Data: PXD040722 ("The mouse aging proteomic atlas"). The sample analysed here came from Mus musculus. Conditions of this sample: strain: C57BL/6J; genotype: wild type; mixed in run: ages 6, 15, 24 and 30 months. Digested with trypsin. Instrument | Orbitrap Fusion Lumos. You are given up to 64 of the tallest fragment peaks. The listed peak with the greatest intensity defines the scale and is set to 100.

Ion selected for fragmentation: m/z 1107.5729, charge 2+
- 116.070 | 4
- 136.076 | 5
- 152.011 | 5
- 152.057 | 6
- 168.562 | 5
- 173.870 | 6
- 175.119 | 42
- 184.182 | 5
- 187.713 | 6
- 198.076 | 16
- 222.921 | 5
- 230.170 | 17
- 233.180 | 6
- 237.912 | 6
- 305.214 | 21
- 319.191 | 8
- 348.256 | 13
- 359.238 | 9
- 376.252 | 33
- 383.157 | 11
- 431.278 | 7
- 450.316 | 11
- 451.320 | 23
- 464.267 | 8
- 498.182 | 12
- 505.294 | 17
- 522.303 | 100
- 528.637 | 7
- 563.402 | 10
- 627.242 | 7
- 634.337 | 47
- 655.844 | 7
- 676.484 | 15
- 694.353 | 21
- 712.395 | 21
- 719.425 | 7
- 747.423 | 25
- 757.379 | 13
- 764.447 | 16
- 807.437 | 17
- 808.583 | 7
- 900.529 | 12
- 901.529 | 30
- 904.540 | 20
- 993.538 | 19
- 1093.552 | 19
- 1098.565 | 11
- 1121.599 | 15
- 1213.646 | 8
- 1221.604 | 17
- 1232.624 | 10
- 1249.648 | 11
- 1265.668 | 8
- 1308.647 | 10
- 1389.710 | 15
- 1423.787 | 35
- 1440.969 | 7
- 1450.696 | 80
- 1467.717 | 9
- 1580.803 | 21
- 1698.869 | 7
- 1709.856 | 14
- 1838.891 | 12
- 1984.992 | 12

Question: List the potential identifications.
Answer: [+304.2071]-AEEIW[+31.9898]QQSVIGDYLAR, highly likely, 90%

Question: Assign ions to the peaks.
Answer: {"y1+ +R": 175.12, "y3+ +LA": 359.24, "y4+ +Y": 522.30, "y6+ +GD": 694.35, "y7+ +I": 807.44, "y9+ +SV": 993.54, "y10+ +Q": 1121.60, "y11+ +Q": 1249.65, "y12+ +W[+31.9898]": 1467.72, "y13+ +I": 1580.80, "y14+ +E": 1709.86, "y15+ +E": 1838.89, "b1+ +[+304.2071]-A": 376.25, "b2+ +E": 505.29, "b3+ +E": 634.34, "b4+ +I": 747.42, "b6+ +W[+31.9898]Q": 1093.55, "b7+ +Q": 1221.60, "b8+ +S": 1308.65, "y11-NH3+": 1232.62, "y12-NH3+": 1450.70, "b9-H2O+": 1389.71, "a1+": 348.26, "a4+": 719.43, "p-H2O++": 1098.57, "imm Y": 136.08, "whole tag": 305.21}

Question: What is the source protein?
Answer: Nucleolar transcription factor 1 (Ubtf, P25976), residues 488 to 503.

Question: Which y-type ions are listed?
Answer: y1, y3, y4, y6, y7, y9, y10, y11, y12, y13, y14 and y15.

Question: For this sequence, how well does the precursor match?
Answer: A theoretical m/z of 1107.5717 puts the error at +1.1 ppm.

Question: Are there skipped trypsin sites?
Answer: No missed cleavages.